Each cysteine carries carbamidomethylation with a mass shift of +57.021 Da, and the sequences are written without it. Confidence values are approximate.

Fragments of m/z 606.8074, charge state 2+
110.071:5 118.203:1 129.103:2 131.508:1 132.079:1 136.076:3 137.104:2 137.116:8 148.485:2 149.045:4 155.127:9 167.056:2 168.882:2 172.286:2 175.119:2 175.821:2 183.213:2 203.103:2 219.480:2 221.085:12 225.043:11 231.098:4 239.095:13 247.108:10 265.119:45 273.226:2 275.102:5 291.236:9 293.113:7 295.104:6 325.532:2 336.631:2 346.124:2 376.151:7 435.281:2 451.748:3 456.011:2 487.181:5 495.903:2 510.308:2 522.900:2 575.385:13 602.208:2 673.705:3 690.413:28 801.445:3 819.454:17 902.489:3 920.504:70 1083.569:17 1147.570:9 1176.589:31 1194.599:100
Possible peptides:
1) EYTEDGQVK[Label:13C(6)15N(2)]K[Label:13C(6)15N(2)] | 99%
Formula: C39[13C]12H81N9[15N]4O20; Calculated mass: 1211.6005 Da; Mass error: -0.2 ppm; Share of listed intensity explained: 51%; Source protein: Transmembrane protein 43 (TMEM43, Q9BTV4); Neutral mass: 1211.600 Da; Order not fixed by the main ion series: G6-V8
Peak assignments: 155.127 is y1 | 291.236 is y2 | 575.385 is y5 | 690.413 is y6 | 819.454 is y7 | 920.504 is y8 | 1083.569 is y9 | 293.113 is b2 | 137.116 is y1-H2O | 273.226 is y2-H2O | 801.445 is y7-H2O | 902.489 is y8-H2O | 451.748 is y8-H2O++ | 275.102 is b2-H2O | 376.151 is b3-H2O | 265.119 is a2 | 203.103 is int(TE-CO) | 231.098 is int(TE) | 346.124 is int(TED) | 136.076 is imm Y

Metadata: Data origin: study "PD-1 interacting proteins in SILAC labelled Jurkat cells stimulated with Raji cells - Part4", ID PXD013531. The sample originates from Homo sapiens. Sample details: strain: Jurkat T cells with heavy-labelled Raji B cells; material: PD-1-OST affinity-purified complexes from cell lysate; extract: Strep-Tactin affinity purification. Digestion: trypsin. Mass spectrometer: Orbitrap Fusion Lumos. Fragment peaks have been charge-reduced to 1+ wherever their charge could be determined.